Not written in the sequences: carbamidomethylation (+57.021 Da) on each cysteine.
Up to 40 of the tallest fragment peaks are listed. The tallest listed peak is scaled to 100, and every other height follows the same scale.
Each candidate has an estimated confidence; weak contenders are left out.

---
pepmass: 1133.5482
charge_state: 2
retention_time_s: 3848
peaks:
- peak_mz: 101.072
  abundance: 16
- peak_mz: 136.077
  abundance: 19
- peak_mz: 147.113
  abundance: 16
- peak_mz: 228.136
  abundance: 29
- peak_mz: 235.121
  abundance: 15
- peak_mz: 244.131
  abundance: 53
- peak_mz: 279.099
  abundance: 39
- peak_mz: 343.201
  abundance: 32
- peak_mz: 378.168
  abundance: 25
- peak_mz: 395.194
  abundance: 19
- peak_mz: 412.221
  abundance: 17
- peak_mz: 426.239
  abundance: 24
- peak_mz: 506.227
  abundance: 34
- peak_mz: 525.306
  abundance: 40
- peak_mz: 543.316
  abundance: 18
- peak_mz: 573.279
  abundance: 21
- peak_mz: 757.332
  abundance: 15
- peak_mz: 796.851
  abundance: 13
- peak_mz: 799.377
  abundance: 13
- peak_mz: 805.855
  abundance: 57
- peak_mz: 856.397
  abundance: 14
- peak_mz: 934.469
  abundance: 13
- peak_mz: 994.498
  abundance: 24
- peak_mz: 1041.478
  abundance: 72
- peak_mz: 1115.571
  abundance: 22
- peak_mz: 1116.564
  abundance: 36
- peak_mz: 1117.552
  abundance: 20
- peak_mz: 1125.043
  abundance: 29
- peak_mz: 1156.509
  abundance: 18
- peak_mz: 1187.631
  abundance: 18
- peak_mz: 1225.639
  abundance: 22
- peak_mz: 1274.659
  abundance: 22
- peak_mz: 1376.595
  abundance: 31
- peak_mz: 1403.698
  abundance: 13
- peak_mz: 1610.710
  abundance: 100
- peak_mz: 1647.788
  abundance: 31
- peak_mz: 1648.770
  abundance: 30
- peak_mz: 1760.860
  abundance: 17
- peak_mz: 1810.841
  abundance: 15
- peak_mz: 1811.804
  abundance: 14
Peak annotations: y15 1610.71, y10 1041.48, y15++ 805.86, b3 244.13, b6-H2O 525.31, int(YD) 279.10, b4 343.20, y13 1376.60, precursor-NH3++ 1125.04, b12 1225.64, y5 573.28, Imm-Y 136.08, b6 543.32, y11 1156.51, Imm-Q 101.07, int(PH) 235.12, y14++ 757.33, y17 1810.84, y8 856.40, y7 799.38, y15-H2O++ 796.85
Sequence: SGVVLSLPHGYDGQGPEHSSSR - firm, 99%
Modified residues: none | Monoisotopic mass: 2265.0774 Da | Error: +2.0 ppm | Intensity explained: 61% | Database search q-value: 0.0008 | Protein: 2-oxoglutarate dehydrogenase, mitochondrial (KGD1, A0A1D8PJ26) | Species: Candida albicans

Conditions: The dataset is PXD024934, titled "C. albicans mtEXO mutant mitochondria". This sample is of Candida albicans origin. The protease here was trypsin. Acquired on LTQ Orbitrap Elite with HCD.